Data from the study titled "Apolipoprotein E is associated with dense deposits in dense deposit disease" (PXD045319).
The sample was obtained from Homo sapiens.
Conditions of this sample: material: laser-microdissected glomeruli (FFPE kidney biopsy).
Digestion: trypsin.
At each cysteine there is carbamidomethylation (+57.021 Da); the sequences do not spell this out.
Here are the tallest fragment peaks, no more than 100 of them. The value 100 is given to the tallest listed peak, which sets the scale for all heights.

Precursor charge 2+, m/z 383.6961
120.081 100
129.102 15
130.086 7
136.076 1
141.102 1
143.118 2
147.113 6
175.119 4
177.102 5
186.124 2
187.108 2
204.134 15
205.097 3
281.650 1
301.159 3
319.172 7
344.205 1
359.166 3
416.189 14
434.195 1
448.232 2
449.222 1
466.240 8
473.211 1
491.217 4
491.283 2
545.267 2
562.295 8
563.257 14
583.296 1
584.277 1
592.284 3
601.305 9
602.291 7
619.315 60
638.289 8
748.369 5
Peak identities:
* 120.08 = immonium F
* 129.10 = y1-H2O
* 130.09 = y1-NH3
* 147.11 = y1
* 177.10 = a2
* 186.12 = y2-H2O
* 187.11 = y2-NH3
* 204.13 = y2
* 205.10 = b2
* 281.65 = y5 2+
* 301.16 = y6-H2O 2+
* 359.17 = internal-SRN[+0.9840]
* 416.19 = internal-GSRN[+0.9840]
* 448.23 = b4
* 545.27 = y5-NH3
* 562.30 = y5
* 563.26 = b5
* 601.31 = y6-H2O
* 602.29 = y6-NH3
* 619.32 = y6
Top candidate: FGSRN[+0.9840]GK
Certainty: 0.99
Mods: deamidation on N5 | Theoretical neutral mass: 765.3770 Da | Mass error: +0.9 ppm | Share of listed intensity explained: 84% | Bonds covered: 5 of 6 | Species: Homo sapiens | Neutral mass: 765.378 Da